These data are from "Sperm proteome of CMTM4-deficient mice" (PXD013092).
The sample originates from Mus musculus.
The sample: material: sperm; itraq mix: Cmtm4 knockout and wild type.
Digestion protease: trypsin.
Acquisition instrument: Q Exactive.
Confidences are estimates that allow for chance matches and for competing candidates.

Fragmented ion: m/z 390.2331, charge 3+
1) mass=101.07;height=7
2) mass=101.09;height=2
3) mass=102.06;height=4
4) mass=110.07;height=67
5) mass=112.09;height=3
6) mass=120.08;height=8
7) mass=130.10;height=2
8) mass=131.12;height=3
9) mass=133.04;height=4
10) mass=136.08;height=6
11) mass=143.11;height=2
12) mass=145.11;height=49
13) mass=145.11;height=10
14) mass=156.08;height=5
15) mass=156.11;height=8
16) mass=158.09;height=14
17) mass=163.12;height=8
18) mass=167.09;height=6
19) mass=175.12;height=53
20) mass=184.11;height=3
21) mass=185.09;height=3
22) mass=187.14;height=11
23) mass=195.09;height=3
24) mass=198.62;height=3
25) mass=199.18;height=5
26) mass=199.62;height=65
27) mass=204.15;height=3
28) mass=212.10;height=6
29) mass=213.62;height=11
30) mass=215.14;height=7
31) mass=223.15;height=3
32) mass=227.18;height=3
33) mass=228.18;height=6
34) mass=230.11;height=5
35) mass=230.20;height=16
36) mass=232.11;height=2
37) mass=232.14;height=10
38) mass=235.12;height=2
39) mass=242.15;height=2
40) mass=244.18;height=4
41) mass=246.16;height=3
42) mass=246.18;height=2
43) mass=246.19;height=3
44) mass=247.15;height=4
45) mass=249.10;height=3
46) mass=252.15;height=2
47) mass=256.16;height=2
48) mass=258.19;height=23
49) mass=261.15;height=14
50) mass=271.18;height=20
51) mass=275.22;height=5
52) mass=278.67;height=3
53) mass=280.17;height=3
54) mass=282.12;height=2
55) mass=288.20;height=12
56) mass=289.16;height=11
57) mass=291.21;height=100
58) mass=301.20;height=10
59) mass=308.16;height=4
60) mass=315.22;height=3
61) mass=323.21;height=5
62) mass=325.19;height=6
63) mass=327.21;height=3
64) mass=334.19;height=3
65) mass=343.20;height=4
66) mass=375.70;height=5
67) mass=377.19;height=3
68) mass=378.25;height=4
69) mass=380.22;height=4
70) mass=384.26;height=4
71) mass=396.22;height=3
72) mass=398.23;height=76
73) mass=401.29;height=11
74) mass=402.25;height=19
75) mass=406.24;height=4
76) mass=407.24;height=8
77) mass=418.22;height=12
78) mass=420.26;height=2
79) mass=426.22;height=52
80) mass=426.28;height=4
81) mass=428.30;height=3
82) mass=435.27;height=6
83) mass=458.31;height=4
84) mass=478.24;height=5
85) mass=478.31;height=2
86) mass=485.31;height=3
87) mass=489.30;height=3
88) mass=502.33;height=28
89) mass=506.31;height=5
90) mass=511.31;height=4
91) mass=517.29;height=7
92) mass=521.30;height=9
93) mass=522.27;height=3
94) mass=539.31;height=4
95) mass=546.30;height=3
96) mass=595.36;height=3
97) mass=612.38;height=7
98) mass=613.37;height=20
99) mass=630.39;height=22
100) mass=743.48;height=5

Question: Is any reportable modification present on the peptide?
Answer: Yes, modified as follows: an iTRAQ 4-plex tag on the N-terminus.

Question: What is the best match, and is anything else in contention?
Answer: [+144.1021]-SGHIQTLLR
Confidence in the match: 0.99
Could also be: none

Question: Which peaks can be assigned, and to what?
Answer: 398.23 a3, 110.07 Imm-H, 175.12 y1, 426.22 b3, 145.11 intact tag, 502.33 y4, 630.39 y5, 613.37 y5-17, 271.18 y2-17, 158.09 y1-17, 261.15 b4-18^2, 288.20 y2, 213.62 b3^2, 289.16 b2, 187.14 internal-TL-28, 401.29 y3, 232.14 b1, 521.30 b4-18, 101.07 Imm-Q, 612.38 y5-18, 215.14 internal-TL, 212.10 internal-QT-18, 325.19 internal-IQT-18, 167.09 internal-GH-28, 199.18 internal-LL-28, 230.11 internal-QT, 743.48 y6, 375.70 b6-18^2, 539.31 b4, 343.20 internal-IQT, 384.26 y3-17, 511.31 a4, 227.18 internal-LL, 334.19 b5^2, 112.09 Imm-R-17, 204.15 a1, 195.09 internal-GH, 485.31 y4-17, 242.15 internal-IQ

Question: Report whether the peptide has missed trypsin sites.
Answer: There are none.